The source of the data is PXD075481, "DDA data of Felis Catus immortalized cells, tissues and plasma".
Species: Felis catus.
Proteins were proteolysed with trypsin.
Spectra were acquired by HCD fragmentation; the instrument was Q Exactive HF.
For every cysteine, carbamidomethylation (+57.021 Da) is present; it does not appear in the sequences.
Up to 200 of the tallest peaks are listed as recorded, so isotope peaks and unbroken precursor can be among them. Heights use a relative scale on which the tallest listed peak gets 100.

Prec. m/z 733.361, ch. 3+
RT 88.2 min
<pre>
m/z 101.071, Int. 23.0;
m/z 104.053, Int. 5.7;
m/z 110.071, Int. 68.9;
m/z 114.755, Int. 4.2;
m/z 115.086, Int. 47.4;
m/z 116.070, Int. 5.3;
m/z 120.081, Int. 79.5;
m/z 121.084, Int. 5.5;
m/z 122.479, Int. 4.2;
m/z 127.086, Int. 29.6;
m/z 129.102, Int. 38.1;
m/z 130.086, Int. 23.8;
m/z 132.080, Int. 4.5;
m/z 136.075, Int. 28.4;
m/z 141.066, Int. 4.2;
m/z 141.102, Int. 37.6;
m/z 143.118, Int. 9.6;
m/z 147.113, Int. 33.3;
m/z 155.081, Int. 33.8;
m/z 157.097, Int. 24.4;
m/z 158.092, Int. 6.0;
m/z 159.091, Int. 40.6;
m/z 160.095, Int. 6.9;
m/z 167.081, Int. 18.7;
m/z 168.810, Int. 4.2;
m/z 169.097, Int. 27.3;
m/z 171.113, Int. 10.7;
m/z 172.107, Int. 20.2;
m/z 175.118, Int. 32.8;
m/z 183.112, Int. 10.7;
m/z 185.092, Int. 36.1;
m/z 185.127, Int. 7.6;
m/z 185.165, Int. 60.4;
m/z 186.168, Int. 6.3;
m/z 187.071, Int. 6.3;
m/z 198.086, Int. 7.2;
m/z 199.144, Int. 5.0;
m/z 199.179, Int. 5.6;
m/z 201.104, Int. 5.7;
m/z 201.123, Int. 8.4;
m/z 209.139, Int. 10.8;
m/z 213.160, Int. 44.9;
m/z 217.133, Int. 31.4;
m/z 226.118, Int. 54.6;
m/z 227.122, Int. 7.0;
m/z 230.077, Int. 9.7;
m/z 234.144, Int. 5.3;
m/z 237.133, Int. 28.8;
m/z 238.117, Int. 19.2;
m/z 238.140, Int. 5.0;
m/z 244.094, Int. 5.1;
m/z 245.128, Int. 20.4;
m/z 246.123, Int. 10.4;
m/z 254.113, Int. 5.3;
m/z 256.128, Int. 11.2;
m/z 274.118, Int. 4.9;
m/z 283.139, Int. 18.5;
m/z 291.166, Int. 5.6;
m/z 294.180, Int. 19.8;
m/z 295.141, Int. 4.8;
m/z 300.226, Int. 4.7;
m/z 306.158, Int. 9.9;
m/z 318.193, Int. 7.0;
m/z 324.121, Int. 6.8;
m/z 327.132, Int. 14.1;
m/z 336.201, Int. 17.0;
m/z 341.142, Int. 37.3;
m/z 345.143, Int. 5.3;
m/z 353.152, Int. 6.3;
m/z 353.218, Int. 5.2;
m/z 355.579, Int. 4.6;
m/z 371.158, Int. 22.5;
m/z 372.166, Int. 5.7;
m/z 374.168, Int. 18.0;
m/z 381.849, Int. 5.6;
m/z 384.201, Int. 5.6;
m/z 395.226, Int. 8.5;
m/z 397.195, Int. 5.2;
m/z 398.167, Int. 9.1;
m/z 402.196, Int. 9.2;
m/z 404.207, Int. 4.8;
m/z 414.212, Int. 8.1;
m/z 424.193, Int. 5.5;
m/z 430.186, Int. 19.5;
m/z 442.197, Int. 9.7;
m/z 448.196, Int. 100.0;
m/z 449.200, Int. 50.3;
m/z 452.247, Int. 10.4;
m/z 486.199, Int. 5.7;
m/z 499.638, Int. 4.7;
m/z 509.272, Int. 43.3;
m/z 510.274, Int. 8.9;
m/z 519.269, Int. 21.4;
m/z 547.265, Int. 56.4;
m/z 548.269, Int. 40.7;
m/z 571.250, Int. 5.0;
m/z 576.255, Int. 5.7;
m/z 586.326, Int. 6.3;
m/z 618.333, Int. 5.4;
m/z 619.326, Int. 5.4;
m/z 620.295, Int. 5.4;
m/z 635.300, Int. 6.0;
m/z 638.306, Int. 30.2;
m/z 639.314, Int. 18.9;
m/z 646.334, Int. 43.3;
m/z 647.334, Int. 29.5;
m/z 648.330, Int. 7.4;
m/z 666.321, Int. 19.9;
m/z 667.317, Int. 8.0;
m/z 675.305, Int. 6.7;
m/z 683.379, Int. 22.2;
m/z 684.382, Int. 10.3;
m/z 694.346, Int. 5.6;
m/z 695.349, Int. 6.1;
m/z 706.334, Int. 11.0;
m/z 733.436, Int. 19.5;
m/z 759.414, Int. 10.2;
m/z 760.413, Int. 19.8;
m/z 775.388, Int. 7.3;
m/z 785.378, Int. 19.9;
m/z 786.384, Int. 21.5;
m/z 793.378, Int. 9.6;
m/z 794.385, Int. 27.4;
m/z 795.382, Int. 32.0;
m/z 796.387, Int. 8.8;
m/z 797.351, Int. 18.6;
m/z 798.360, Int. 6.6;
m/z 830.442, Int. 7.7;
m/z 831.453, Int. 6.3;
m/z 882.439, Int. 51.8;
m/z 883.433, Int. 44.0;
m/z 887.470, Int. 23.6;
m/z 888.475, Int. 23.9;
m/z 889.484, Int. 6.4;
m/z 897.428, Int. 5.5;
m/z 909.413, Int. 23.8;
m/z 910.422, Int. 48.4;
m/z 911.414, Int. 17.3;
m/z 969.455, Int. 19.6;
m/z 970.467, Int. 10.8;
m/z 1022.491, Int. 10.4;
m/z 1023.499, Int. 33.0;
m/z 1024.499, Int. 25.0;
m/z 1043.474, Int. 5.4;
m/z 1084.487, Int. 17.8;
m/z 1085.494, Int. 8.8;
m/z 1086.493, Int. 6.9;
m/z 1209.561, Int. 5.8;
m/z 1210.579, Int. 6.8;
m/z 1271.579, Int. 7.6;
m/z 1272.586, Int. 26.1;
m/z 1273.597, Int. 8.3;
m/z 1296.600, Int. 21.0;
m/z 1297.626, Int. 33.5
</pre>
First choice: YFHVVIAGPQGFPFEGGTFK - 0.90
Modifications: none
Share of listed intensity explained: 40%
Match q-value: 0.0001
Protein match: UBC core domain-containing protein (UBE2N, A0ABI7Y5L9)
Location: 34-53
Taxon: Felis catus
Marked peaks:
  147.113 y1
  294.180 y2
  395.226 y3
  452.247 y4
  509.272 y5
  638.306 y6
  785.378 y7
  882.439 y8
  448.196 b3
  547.265 b4
  646.334 b5
  759.414 b6
  830.442 b7
  887.470 b8
  129.102 y1-H2O
  130.086 y1-NH3
  620.295 y6-H2O
  430.186 b3-H2O
  283.139 a2
  519.269 a4
  618.333 a5
  226.118 internal AGP
  244.094 internal EGG
  336.201 internal HVV
  374.168 internal PFE
  384.201 internal FHV
  101.071 immonium Q
  110.071 immonium H
  120.081 immonium F
  136.075 immonium Y
  121.084 immonium F isotope
  227.122 internal AGP isotope
  449.200 b3 isotope
  510.274 y5 isotope
  548.269 b4 isotope
  639.314 y6 isotope
  647.334 b5 isotope
  831.453 b7 isotope
  888.475 b8 isotope
  889.484 b8 2nd isotope